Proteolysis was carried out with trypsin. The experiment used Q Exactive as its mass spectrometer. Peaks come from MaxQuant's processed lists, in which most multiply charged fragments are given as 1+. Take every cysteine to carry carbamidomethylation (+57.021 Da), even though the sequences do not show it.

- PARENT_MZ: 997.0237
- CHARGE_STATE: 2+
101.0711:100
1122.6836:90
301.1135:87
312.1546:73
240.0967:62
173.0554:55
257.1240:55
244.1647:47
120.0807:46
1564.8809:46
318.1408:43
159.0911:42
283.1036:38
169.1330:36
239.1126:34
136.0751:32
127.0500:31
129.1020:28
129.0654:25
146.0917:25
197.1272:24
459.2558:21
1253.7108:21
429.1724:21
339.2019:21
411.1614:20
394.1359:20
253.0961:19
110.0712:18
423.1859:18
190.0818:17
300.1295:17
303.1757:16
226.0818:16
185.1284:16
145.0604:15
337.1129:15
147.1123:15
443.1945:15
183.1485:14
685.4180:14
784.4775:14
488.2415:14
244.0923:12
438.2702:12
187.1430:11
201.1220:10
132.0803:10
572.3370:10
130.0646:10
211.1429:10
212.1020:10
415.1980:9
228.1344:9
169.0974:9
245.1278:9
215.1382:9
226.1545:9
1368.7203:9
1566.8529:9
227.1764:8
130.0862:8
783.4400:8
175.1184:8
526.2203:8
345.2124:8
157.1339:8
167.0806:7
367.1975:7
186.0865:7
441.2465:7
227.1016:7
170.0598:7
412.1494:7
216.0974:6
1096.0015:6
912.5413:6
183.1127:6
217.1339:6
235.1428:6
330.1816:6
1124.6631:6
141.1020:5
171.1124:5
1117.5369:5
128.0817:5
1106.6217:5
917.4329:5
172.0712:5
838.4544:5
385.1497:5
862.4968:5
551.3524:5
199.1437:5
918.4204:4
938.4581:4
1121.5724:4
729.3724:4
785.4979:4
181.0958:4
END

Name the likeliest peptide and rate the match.
GDQQPVDMPLQVLLGGTPK (confident, 99%)

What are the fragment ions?
Q immonium (101.0711); y(1)-H2O (129.1020); y(1)-NH3 (130.0862); a(2) (145.0604); y(1) (147.1123); b(2) (173.0554); int GGT (216.0974); y(2)-H2O (226.1545); int LGG (228.1344); y(2) (244.1647); b(3)-H2O (283.1036); b(3) (301.1135); int PVD (312.1546); int PLQ (339.2019); y(3) (345.2124); b(4)-H2O (411.1614); b(4)-NH3 (412.1494); b(4) (429.1724); int PLQV (438.2702); y(5)-H2O (441.2465); int PVDM (443.1945); y(5) (459.2558); b(5) (526.2203); int PLQVL (551.3524); y(6) (572.3370); y(7) (685.4180); y(16)-NH3++ (838.4544); y(9) (912.5413); y(11) (1122.6836); y(12) (1253.7108); y(15) (1564.8809)